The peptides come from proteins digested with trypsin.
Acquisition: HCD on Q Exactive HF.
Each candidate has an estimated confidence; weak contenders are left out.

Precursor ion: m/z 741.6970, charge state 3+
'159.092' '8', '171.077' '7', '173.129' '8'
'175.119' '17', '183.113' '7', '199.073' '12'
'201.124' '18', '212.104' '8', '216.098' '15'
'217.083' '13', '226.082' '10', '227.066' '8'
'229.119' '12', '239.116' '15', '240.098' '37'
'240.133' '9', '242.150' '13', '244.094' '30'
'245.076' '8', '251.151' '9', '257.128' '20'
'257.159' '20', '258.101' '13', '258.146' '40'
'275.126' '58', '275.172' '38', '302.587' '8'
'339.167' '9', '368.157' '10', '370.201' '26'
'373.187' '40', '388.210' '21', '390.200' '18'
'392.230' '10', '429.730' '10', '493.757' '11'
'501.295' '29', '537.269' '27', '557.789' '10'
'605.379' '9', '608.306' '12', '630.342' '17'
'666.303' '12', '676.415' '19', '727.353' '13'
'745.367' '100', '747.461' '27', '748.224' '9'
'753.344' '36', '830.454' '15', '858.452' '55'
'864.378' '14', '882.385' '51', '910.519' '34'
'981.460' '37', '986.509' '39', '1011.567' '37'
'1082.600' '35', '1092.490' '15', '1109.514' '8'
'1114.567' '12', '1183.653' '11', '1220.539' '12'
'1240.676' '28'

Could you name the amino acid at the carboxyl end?
Lysine (K).

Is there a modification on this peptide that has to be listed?
None to report.

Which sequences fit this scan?
#1 HHLIEDLQQQVESEFDQK (near certain, 99%)

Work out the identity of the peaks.
- 199.073: int(ES-H2O)
- 201.124: int(DL-CO)
- 216.098: int(DQ-CO)
- 217.083: int(ES)
- 227.066: int(ED-H2O)
- 229.119: int(DL)
- 242.150: int(LQ)
- 244.094: int(DQ)
- 245.076: int(ED)
- 251.151: b(4)^2
- 258.146: y(2)-NH3
- 275.126: b(2)
- 275.172: y(2)
- 370.201: b(3)-H2O
- 373.187: b(6)^2
- 388.210: b(3)
- 390.200: y(3)
- 429.730: b(7)^2
- 493.757: b(8)^2
- 501.295: b(4)
- 537.269: y(4)
- 557.789: b(9)^2
- 630.342: b(5)
- 666.303: y(5)
- 727.353: b(6)-H2O
- 745.367: b(6)
- 753.344: y(6)
- 830.454: a(7)
- 858.452: b(7)
- 864.378: y(7)-H2O
- 882.385: y(7)
- 981.460: y(8)
- 986.509: b(8)
- 1092.490: y(9)-NH3
- 1109.514: y(9)
- 1114.567: b(9)
- 1220.539: y(10)-NH3

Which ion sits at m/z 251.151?
m/z 251.151 is assigned as b(4)^2, that is, the first 4 residues (HHLI), charge 2+.